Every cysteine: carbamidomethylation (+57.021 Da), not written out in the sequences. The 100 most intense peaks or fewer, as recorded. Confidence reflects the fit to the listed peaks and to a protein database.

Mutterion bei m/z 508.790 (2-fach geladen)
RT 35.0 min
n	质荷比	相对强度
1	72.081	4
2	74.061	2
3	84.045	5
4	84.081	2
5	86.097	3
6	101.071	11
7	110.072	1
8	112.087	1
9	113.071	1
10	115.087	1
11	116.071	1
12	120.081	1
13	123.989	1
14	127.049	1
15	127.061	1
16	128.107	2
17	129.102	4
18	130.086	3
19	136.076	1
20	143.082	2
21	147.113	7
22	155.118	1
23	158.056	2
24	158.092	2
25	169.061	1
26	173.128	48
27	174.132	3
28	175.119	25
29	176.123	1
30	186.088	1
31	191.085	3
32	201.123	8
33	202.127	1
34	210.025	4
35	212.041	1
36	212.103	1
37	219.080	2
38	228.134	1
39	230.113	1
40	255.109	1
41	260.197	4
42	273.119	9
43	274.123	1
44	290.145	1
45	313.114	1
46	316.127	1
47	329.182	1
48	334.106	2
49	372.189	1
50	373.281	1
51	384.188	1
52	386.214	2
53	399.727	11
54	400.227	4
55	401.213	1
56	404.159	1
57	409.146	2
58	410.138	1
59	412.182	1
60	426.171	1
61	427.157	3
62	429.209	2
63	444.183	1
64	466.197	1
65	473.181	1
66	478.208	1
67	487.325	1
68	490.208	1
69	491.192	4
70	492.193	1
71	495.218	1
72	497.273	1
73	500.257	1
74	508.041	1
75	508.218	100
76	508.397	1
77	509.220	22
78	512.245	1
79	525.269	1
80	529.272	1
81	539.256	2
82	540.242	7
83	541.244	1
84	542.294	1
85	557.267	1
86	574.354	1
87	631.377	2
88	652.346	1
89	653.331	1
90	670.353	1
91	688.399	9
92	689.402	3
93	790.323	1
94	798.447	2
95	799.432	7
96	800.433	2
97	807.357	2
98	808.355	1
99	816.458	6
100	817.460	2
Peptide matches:
1. TVQGGSNIIK (0.99)
Mods: none
Molecular formula: C43H77N13O15
Precursor neutral mass: 1015.565 Da
Marked peaks:
| m/z | ion |
|---|---|
| 173.128 | a2 |
| 399.727 | y8-H2O(2+) |
| 101.071 | immonium Q |
| 688.399 | y7 |
| 201.123 | b2 |
| 799.432 | y8-NH3 |
| 147.113 | y1 |
| 816.458 | y8 |
| 84.045 | immonium Q-NH3 |
| 400.227 | y8-H2O(2+) M+1 |
| 260.197 | y2 |
| 129.102 | y1-H2O |
| 72.081 | immonium V |
| 86.097 | immonium L/I |
| 130.086 | y1-NH3 |
| 174.132 | a2 M+1 |
| 689.402 | y7 M+1 |
| 158.092 | internal QG-CO |
| 798.447 | y8-H2O |
| 800.433 | y8-NH3 M+1 |
| 84.081 | immonium K-NH3 |
| 631.377 | y6 |
| 817.460 | y8 M+1 |
| 74.061 | a1 |
| 228.134 | internal VQ |
| 373.281 | y3 |
| 512.245 | b6-H2O |
| 487.325 | y4 |
| 574.354 | y5 |
| 329.182 | b3 |
| 186.088 | internal QG |
| 316.127 | internal GGSN |
| 202.127 | b2 M+1 |
| 372.189 | internal GSNI |

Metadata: Species: Segatella baroniae B14. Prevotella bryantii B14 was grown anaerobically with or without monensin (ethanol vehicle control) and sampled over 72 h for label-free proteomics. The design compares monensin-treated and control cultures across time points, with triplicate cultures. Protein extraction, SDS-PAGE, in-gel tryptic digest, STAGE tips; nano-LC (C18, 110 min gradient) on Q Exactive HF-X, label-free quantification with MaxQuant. Experimental condition: strain: B14; material: cells; medium: M2-B. The sample was digested using trypsin. The fragments were produced by HCD.